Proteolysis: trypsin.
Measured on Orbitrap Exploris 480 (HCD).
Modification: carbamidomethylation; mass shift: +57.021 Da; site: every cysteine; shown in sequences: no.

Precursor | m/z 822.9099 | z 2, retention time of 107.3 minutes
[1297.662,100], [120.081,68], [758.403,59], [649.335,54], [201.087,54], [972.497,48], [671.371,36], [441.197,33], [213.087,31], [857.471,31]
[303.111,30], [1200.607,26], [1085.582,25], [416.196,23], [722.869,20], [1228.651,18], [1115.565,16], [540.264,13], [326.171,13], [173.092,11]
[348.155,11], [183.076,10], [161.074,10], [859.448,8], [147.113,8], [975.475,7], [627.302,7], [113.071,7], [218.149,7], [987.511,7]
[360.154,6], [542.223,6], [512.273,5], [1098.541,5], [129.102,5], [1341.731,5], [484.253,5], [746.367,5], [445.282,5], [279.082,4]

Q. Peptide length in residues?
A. The peptide has 15 residues.

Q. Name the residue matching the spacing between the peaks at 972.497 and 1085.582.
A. The step is 113.085; leucine or isoleucine (L/I) has residue mass 113.084 and matches it.

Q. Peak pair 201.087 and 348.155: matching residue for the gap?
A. Subtraction gives 147.068, which matches the residue mass of phenylalanine (F) (147.068).

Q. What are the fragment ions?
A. y1 147.113, y2 218.149, y6 671.371, y7 758.403, y8 857.471, y9 972.497, y10 1085.582, y11 1200.607, y12 1297.662, y12(2+) 649.335, y13(2+) 722.869, b2 201.087, b3 348.155, y1-H2O 129.102, b2-H2O 183.076, b5-H2O 542.223, a2 173.092, int. PD 213.087, int. PDL 326.171, int. FPD 360.154, int. PDLD 441.197, int. PDLDV 540.264, int. PDLDVS 627.302, immonium F 120.081

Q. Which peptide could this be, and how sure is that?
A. EAFPDLDVSPENLAK (near certain, 99%)

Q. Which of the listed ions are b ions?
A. b2 and b3.